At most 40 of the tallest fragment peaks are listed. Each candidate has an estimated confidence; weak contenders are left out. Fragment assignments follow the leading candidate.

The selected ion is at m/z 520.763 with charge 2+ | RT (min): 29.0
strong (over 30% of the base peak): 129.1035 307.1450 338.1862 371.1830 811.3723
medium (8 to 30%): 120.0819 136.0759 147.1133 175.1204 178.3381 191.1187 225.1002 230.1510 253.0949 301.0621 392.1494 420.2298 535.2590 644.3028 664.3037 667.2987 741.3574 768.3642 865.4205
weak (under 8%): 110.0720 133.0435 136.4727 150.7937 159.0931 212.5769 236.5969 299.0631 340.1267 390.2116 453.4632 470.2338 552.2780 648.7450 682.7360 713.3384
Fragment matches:
ion	m/z
y1 +K	147.1133
y2 +C(cam)	307.1450
y3 +L	420.2298
y4 +N(deam)	535.2590
y5 +E	664.3037
y6 +F	811.3723
y7++ +K	470.2338
b2 +TK	230.1510
y1-H2O	129.1035
int FEN(deam)	392.1494
immonium F	120.0819
immonium C(cam)	133.0435
Peptide: TKFEN(deam)LC(cam)K
Estimated probability: 99%
Mods: deamidation on N5 and carbamidomethylation on C7; Theoretical neutral mass: 1039.5008 Da

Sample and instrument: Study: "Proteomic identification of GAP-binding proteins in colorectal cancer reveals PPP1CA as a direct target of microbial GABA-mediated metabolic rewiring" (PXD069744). Sample origin: Homo sapiens. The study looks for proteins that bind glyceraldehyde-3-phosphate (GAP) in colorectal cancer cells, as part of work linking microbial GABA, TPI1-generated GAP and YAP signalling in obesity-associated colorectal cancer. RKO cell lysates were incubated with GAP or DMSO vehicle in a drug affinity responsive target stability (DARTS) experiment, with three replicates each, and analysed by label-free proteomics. Recorded for this sample: strain: RKO; material: cell lysate; health: colorectal cancer; treatment: vehicle (DMSO). Enzyme used for proteolysis: trypsin. For these measurements the instrument was Orbitrap Fusion Lumos and fragmentation was done by HCD.